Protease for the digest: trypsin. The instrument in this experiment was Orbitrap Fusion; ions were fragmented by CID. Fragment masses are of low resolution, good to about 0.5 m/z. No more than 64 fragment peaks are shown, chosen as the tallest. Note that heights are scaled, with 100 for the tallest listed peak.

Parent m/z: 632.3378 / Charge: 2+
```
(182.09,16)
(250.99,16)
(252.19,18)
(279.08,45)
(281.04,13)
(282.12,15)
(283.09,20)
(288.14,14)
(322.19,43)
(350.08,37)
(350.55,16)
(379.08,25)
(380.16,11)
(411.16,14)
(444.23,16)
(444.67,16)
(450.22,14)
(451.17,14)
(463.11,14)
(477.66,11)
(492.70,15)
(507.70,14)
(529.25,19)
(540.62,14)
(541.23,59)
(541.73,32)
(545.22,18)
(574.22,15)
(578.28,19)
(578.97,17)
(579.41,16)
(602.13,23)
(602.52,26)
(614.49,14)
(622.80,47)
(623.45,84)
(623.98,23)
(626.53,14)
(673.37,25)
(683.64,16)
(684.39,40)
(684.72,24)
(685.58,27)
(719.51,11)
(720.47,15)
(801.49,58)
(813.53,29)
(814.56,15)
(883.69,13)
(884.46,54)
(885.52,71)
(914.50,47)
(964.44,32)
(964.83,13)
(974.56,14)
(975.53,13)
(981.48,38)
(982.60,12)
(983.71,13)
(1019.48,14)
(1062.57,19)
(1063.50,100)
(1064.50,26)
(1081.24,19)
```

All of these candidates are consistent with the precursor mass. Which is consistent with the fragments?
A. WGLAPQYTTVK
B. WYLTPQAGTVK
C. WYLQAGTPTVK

It's C: WYLQAGTPTVK. The b and y ions that match come to 0 for A, 5 for B and 9 for C.

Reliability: very strong
Peak labels:
  444.23 y4
  545.22 y5
  602.52 y6
  673.37 y7
  801.49 y8
  914.50 y9
  350.08 b2
  463.11 b3
  719.51 b6
  574.22 b4-17
  322.19 a2
  623.45 precursor-18^2